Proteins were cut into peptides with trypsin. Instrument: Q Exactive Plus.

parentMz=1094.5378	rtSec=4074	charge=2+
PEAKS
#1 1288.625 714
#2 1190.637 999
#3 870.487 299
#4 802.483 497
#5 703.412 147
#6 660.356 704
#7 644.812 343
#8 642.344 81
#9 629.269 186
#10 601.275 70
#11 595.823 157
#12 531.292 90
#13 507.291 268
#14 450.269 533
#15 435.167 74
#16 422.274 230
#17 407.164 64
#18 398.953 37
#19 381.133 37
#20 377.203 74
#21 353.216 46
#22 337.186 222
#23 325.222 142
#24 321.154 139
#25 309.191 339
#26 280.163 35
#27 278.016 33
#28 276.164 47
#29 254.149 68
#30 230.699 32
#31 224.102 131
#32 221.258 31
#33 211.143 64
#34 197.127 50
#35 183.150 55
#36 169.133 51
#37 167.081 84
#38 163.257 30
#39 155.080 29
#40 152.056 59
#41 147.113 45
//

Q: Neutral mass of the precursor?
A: 2187.061 Da, obtained as 2 × (m/z − 1.00728).

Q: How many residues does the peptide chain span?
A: 21 residues long.

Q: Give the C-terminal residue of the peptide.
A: Lysine (K)

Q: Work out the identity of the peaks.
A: 1190.64 y12-H3PO4 | 1288.63 y12 | 660.36 y6 | 450.27 b5-H3PO4 | 802.48 b9-H3PO4 | 644.81 y12 2+ | 870.49 y8 | 507.29 b6-H3PO4 | 337.19 b4-H3PO4 | 629.27 internal PGPS[Phospho]PI | 595.82 y12-H3PO4 2+ | 703.41 b8-H3PO4 | 224.10 b3-H3PO4 | 642.34 y6-H2O | 377.20 y3 | 435.17 b4 | 254.15 internal GPV | 211.14 internal PL | 183.15 internal PL-CO | 169.13 internal PV-CO | 197.13 internal PV | 353.22 internal GPVV | 147.11 y1 | 155.08 internal GP

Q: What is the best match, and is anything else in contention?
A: GS[Phospho]PLLGPVVPGPS[Phospho]PIPSVTEK (0.99)

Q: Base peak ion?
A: The peak at m/z 1190.637 belongs to y12-H3PO4, i.e. the last 12 residues (PGPSPIPSVTEK), charge 1+ after loss of phosphoric acid.